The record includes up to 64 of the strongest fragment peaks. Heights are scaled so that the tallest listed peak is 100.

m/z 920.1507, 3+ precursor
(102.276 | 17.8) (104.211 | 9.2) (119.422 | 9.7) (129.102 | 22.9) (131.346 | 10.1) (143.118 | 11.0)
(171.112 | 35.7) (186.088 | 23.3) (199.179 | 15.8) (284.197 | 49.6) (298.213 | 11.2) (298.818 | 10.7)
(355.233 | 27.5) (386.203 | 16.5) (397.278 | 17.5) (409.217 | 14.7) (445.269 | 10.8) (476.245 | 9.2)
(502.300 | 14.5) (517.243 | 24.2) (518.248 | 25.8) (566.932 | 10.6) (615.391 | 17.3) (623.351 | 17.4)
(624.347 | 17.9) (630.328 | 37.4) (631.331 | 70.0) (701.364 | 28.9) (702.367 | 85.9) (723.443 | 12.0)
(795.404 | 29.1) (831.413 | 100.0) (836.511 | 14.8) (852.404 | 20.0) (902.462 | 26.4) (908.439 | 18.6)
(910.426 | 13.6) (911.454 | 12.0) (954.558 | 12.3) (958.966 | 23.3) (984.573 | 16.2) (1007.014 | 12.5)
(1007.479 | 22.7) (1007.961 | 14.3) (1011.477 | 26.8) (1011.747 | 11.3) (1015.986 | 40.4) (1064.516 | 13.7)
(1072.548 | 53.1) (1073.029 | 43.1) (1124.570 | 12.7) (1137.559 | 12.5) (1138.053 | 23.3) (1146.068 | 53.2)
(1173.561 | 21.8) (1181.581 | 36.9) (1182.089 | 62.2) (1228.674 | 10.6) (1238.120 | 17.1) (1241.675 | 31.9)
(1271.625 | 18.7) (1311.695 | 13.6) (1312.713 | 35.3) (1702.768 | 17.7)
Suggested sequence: VAIIAFLNTLTDNTFLTDERFSEK (firm)
Modified residues: none; Elemental formula: C125H196N30O40; Cleavages seen: 14 of 23; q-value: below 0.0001; Protein: Cytochrome-c peroxidase (Celly_0909, F0RDJ3); Location: 312-335; Organism: Cellulophaga lytica; Order not shown by the fragments: V1-A2, T11-T14, E19-K24
Peaks accounted for:
(102.276 | 17.8) [n/a] (104.211 | 9.2) [n/a] (119.422 | 9.7) [n/a] (129.102 | 22.9) [y1-H2O] (131.346 | 10.1) [n/a] (143.118 | 11.0) [a2]
(171.112 | 35.7) [b2] (186.088 | 23.3) [n/a] (199.179 | 15.8) [n/a] (284.197 | 49.6) [b3] (298.213 | 11.2) [internal-AII] (298.818 | 10.7) [n/a]
(355.233 | 27.5) [n/a] (386.203 | 16.5) [n/a] (397.278 | 17.5) [b4] (409.217 | 14.7) [n/a] (445.269 | 10.8) [n/a] (476.245 | 9.2) [n/a]
(502.300 | 14.5) [n/a] (517.243 | 24.2) [n/a] (518.248 | 25.8) [n/a] (566.932 | 10.6) [n/a] (615.391 | 17.3) [b6] (623.351 | 17.4) [n/a]
(624.347 | 17.9) [n/a] (630.328 | 37.4) [n/a] (631.331 | 70.0) [n/a] (701.364 | 28.9) [n/a] (702.367 | 85.9) [n/a] (723.443 | 12.0) [n/a]
(795.404 | 29.1) [y6] (831.413 | 100.0) [n/a] (836.511 | 14.8) [n/a] (852.404 | 20.0) [n/a] (902.462 | 26.4) [n/a] (908.439 | 18.6) [y15++]
(910.426 | 13.6) [y7] (911.454 | 12.0) [n/a] (954.558 | 12.3) [n/a] (958.966 | 23.3) [y16++] (984.573 | 16.2) [n/a] (1007.014 | 12.5) [n/a]
(1007.479 | 22.7) [y17-NH3++] (1007.961 | 14.3) [n/a] (1011.477 | 26.8) [y8] (1011.747 | 11.3) [n/a] (1015.986 | 40.4) [y17++] (1064.516 | 13.7) [n/a]
(1072.548 | 53.1) [y18++] (1073.029 | 43.1) [n/a] (1124.570 | 12.7) [y9] (1137.559 | 12.5) [y19-NH3++] (1138.053 | 23.3) [y19-NH3++ M+1] (1146.068 | 53.2) [y19++]
(1173.561 | 21.8) [n/a] (1181.581 | 36.9) [y20++] (1182.089 | 62.2) [y20++ M+1] (1228.674 | 10.6) [n/a] (1238.120 | 17.1) [y21++] (1241.675 | 31.9) [n/a]
(1271.625 | 18.7) [y10] (1311.695 | 13.6) [n/a] (1312.713 | 35.3) [n/a] (1702.768 | 17.7) [y14]

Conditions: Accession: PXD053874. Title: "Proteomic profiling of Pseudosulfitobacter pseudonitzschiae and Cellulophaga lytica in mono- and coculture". Organisms in this study: Cellulophaga lytica and Pseudosulfitobacter pseudonitzschiae. Sample details: material: cells from agar colonies; medium: RMAR agar (1.2% agar). Proteolysis: trypsin. Fragmentation: HCD; instrument: Orbitrap Exploris 480.